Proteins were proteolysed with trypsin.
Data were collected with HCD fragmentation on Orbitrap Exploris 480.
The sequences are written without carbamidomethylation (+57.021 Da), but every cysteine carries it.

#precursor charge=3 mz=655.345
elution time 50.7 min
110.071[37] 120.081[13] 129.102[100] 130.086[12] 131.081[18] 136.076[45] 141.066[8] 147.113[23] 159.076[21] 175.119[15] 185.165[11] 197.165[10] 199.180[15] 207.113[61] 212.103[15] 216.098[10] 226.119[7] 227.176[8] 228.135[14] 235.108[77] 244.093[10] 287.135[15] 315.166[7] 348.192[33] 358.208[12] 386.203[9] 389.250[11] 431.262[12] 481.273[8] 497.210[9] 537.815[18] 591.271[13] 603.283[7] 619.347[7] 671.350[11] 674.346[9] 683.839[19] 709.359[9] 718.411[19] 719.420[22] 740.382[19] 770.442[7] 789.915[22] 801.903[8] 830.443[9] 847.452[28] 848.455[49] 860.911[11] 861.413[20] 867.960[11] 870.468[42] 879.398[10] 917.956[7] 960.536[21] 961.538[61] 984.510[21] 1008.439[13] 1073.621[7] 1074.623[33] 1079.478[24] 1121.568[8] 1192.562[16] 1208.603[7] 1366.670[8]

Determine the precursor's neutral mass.
1963.013 Da [(m/z − 1.00728) × 3].

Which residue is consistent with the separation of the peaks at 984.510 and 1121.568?
The spacing comes out at 137.058. That corresponds to histidine (H), residue mass 137.059.

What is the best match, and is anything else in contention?
ASAGVVISASHNPVQDNGIK
Conf.: 0.99

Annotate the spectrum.
147.113 [y1], 431.262 [y4], 674.346 [y6], 870.468 [y8], 984.510 [y9], 1121.568 [y10], 1208.603 [y11], 1366.670 [y13], 683.839 [y13++], 740.382 [y14++], 789.915 [y15++], 867.960 [y17++], 159.076 [b2], 287.135 [b4], 386.203 [b5], 129.102 [y1-H2O], 130.086 [y1-NH3], 830.443 [y16-H2O++], 141.066 [b2-H2O], 212.103 [b3-H2O], 131.081 [a2], 358.208 [a5], 216.098 [internal-SAG], 228.135 [internal-AGV], 315.166 [internal-SAGV], 110.071 [imm. H]
Probable second peptide in the scan: KITADQLLAECKEEASR/3 at m/z 654.67, with 175.119 [y1], 591.271 [y5], 770.442 [b7], 879.398 [y7], 1008.439 [y8], 1079.478 [y9], 1192.562 [y10]